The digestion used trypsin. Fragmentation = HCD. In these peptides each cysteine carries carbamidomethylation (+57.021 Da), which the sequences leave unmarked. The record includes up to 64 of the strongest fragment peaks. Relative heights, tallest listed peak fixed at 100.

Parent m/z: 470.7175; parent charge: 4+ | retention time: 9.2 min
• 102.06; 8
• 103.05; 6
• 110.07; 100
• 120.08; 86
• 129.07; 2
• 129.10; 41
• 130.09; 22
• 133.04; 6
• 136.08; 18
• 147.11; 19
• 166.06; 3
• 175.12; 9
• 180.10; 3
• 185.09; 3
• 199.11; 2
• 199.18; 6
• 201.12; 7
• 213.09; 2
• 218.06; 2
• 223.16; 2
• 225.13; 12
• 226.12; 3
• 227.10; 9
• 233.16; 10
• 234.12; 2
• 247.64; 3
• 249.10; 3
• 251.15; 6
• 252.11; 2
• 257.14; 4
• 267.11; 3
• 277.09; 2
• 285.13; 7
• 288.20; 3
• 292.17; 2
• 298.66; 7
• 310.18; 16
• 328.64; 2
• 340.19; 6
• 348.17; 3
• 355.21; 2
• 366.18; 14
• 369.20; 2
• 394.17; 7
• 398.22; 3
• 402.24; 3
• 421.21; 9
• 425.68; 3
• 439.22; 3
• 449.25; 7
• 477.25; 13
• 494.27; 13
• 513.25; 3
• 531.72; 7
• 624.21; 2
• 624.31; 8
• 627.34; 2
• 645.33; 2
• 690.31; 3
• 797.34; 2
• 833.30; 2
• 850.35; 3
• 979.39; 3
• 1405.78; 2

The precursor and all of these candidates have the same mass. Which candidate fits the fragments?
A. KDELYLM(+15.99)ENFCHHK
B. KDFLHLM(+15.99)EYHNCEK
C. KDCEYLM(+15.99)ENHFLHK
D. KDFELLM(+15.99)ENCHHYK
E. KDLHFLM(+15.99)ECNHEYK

Option E, KDLHFLM(+15.99)ECNHEYK. The matched b and y ions number 1 for A, 4 for B, 3 for C, 2 for D and 8 for E.

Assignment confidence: 0.99
Annotated peaks:
147.11 → y1
310.18 → y2
439.22 → y3
850.35 → y6
425.68 → y6^2+
979.39 → y7
494.27 → b4
247.64 → b4^2+
129.10 → y1-H2O
130.09 → y1-NH3
292.17 → y2-H2O
421.21 → y3-H2O
226.12 → b2-H2O
227.10 → b2-NH3
340.19 → b3-NH3
477.25 → b4-NH3
624.31 → b5-NH3
369.20 → b6-NH3^2+
223.16 → int(LH-CO)
249.10 → int(HE-H2O)
251.15 → int(LH)
252.11 → int(NH)
257.14 → int(HF-CO)
267.11 → int(HE)
285.13 → int(HF)
366.18 → int(DLH)
398.22 → int(LHF)
513.25 → int(DLHF)
102.06 → immonium E
110.07 → immonium H
120.08 → immonium F
133.04 → immonium C(cam)
136.08 → immonium Y